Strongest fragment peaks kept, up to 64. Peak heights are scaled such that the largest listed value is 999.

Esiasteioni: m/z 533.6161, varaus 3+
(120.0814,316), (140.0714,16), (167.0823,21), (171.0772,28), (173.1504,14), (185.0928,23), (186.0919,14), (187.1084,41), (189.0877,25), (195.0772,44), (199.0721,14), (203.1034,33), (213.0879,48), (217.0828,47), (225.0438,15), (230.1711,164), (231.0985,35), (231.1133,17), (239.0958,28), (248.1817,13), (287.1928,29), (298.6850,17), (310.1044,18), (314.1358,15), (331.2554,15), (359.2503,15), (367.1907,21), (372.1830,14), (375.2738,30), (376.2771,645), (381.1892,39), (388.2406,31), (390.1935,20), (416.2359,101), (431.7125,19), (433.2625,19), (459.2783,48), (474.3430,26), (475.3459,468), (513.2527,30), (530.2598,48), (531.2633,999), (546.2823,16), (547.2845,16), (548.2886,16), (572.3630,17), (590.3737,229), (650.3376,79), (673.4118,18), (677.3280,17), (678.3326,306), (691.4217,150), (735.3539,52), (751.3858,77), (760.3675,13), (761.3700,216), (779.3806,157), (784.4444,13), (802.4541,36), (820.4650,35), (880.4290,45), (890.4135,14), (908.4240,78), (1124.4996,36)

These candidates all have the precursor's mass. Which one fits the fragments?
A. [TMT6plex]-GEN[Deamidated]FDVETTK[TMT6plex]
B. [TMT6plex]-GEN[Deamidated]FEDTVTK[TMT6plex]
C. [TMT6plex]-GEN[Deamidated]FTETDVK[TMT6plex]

Option C: [TMT6plex]-GEN[Deamidated]FTETDVK[TMT6plex]. Tally of matched b and y ions: 5 for A, 5 for B and 12 for C.

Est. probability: 99%
Ions assigned:
- imm(F), 120.08
- internal TD-CO, 189.09
- internal TD-H2O, 199.07
- internal TE-CO, 203.10
- internal TE-H2O, 213.09
- internal TD, 217.08
- tag ion, 230.17
- internal TE, 231.10
- b1, 287.19
- y1-NH3, 359.25
- y1, 376.28
- a2, 388.24
- b2, 416.24
- y2, 475.35
- b3-H2O, 513.25
- b3, 531.26
- y3-H2O, 572.36
- y3, 590.37
- a4, 650.34
- y4-H2O, 673.41
- b4, 678.33
- y4, 691.42
- a5, 751.39
- b5-H2O, 761.37
- b5, 779.38
- y5-H2O, 802.45
- y5, 820.47
- a6, 880.43
- b6-H2O, 890.41
- b6, 908.42
- b8, 1124.50